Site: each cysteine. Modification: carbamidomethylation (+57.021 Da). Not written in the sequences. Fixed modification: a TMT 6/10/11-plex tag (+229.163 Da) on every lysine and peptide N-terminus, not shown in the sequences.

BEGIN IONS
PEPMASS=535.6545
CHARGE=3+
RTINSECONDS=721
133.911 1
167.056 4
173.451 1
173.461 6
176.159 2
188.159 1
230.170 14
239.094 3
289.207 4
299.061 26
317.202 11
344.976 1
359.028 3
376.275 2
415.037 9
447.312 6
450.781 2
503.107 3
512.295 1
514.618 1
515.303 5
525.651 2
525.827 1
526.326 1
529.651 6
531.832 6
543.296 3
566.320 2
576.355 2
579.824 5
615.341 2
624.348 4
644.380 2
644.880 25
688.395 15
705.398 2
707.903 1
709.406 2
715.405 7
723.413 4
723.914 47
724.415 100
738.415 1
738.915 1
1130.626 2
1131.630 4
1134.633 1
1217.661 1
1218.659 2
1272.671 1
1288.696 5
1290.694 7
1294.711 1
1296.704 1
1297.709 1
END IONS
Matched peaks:
ion	m/z
y1	376.275
y2	447.312
y3	576.355
y4	705.398
y5^2+	531.832
y7^2+	644.880
b1	317.202
b3	543.296
b4^2+	450.781
b5^2+	515.303
b6^2+	579.824
b7^2+	615.341
a1	289.207
p-H2O^3+	529.651
intact tag	230.170
Leading candidate: SPEKEEAK [confident, 99%]
Modifications: only the fixed ones
Calculated mass: 1603.9390 Da
Taxon: Homo sapiens
Observed mass: 1603.942 Da

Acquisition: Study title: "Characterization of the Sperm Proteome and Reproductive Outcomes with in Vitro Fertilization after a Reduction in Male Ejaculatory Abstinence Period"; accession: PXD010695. The sample material stems from Homo sapiens. Sperm proteins digested with trypsin; label-free LC-MS/MS proteomics and analysis of lysine modifications (trimethyl, butyryl, propionyl, malonyl). The enzyme used for digestion was trypsin. Setup: Orbitrap Fusion, HCD.